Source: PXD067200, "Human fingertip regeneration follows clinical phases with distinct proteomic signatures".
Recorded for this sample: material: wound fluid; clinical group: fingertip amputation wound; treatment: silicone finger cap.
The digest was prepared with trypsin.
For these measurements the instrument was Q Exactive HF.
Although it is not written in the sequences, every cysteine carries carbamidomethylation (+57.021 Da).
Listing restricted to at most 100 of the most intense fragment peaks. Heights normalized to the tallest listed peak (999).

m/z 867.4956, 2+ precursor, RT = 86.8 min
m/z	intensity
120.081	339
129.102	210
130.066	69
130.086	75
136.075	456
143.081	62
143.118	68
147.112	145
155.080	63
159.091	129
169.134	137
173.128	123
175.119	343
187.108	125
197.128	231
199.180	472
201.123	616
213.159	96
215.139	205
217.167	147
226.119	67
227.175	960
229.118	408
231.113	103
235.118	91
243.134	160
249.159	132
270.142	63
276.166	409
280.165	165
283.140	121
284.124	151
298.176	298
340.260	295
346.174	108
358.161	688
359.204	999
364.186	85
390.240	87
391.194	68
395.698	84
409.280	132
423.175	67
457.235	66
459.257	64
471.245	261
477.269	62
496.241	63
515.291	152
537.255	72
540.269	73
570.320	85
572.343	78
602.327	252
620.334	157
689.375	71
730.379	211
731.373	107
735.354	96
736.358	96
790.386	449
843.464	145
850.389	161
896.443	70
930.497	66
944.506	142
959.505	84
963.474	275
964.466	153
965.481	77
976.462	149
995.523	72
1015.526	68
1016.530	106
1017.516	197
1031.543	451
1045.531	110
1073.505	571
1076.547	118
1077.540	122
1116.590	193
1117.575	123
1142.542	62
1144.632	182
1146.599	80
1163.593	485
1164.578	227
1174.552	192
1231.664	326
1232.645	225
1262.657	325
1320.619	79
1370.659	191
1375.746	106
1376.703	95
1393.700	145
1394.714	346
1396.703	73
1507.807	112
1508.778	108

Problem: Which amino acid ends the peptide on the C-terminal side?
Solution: It is arginine (R).

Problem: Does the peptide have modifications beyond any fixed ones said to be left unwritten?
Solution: No.

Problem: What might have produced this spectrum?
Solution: LLIYKASTLESGVPSR
P(correct): 99%

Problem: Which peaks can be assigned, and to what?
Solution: 175.119 y1, 359.204 y3, 515.291 y5, 602.327 y6, 731.373 y7, 1231.664 y12, 1507.807 y14, 227.175 b2, 340.260 b3, 199.180 a2, 390.240 int. LIY, 136.075 Y immonium

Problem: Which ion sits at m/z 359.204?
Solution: The peak at m/z 359.204 is the ion y3, which here means the last 3 residues (PSR), charge 1+.

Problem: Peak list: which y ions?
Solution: y1, y3, y5, y6, y7, y12 and y14.